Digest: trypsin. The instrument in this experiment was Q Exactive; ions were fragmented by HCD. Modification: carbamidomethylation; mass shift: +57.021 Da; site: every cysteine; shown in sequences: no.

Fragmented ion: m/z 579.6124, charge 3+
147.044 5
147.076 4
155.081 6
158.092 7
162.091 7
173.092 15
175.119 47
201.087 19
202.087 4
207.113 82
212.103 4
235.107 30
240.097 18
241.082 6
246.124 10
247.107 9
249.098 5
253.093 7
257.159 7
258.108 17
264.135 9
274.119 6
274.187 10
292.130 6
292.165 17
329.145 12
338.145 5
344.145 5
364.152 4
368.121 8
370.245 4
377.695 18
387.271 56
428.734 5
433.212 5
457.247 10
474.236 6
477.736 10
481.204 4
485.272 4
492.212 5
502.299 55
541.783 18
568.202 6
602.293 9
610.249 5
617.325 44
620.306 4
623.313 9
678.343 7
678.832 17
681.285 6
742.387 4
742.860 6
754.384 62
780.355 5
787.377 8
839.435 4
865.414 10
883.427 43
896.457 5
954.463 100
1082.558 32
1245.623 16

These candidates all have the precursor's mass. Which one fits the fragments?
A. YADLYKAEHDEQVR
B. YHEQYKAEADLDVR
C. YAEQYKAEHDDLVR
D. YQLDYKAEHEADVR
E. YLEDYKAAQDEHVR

C fits best. The b and y ions that match come to 8 for A, 5 for B, 18 for C, 4 for D and 6 for E.

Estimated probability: 99%
Annotated peaks:
158.09,y1-NH3
173.09,int(AE-CO)
175.12,y1
201.09,int(AE)
207.11,a2
235.11,b2
240.10,int(EQ-H2O)
253.09,int(HD)
257.16,y2-NH3
258.11,int(EQ)
264.14,int(QY-CO)
274.19,y2
292.13,int(QY)
292.17,int(YK)
329.15,int(AEQ)
338.15,int(AEH)
344.15,int(DDL)
364.15,b3
368.12,int(HDD)
370.25,y3-NH3
377.70,y6 2+
387.27,y3
433.21,y7-H2O 2+
477.74,y8 2+
481.20,int(HDDL)
485.27,y4-NH3
492.21,b4
502.30,y4
541.78,y9 2+
617.33,y5
623.31,y10 2+
678.34,y11-H2O 2+
678.83,y11-NH3 2+
742.86,y12-H2O 2+
754.38,y6
787.38,y13 2+
865.41,y7-H2O
883.43,y7
954.46,y8
1082.56,y9
1245.62,y10